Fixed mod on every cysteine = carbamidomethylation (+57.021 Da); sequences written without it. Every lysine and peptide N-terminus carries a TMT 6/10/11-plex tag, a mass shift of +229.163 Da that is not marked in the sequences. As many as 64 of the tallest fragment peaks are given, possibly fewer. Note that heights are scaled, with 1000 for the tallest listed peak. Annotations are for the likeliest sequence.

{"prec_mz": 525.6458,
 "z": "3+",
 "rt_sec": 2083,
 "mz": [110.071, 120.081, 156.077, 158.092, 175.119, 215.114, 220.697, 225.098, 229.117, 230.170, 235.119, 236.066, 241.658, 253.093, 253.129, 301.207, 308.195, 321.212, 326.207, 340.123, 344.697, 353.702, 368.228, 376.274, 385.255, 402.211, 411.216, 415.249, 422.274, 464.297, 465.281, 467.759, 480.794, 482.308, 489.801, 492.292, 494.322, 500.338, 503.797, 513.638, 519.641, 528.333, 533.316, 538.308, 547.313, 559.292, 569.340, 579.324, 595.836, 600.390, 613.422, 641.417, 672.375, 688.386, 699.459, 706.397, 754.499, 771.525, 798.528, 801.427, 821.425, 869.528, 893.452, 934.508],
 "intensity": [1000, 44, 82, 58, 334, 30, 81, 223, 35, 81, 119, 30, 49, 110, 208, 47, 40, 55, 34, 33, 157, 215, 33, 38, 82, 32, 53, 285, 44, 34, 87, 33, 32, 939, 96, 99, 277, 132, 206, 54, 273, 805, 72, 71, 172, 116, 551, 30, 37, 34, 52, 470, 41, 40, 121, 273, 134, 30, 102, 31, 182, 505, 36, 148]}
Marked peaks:
m/z 110.07: imm(H)
m/z 482.31: y4
m/z 528.33: b3
m/z 569.34: y5
m/z 869.53: b6
m/z 641.42: b4
m/z 175.12: y1
m/z 415.25: b2
m/z 519.64: precursor-H2O+++
m/z 706.40: y6
m/z 225.10: internal-HS
m/z 353.70: y6++
m/z 503.80: b7++
m/z 821.43: y7
m/z 547.31: b8++
m/z 344.70: y6-H2O++
m/z 934.51: y8
m/z 754.50: b5
m/z 500.34: a3
m/z 253.09: internal-DH
m/z 465.28: y4-NH3
m/z 385.26: y3
m/z 230.17: cleaved tag
m/z 538.31: b8-H2O++
m/z 158.09: y1-NH3
m/z 411.22: y7++
m/z 613.42: a4
m/z 241.66: y4++
m/z 301.21: b1
m/z 308.20: internal-PPI
m/z 688.39: y6-H2O
m/z 595.84: b9++
m/z 229.12: internal-LD
m/z 464.30: y4-H2O
m/z 368.23: y3-NH3
m/z 340.12: internal-DHS
m/z 467.76: y8++
m/z 402.21: y7-H2O++
Rank 1: ANLILDHSPPIR, 99%
PTMs: only the fixed ones
Chemical formula: C68[13C]4H120N19[15N]O19
Calculated monoisotopic mass: 1573.9143 Da
Intensity explained: 81%
Backbone bonds with an ion: 10 of 11
Measured neutral mass: 1573.916 Da
Order not shown by the fragments: P10-I11

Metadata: The sample was prepared from Oceanidesulfovibrio marinus. Sample details: run type: fraction series; strain: CS1; material: cells. Peptides were produced with trypsin as the protease. Which instrument and fragmentation? Q Exactive Plus and HCD.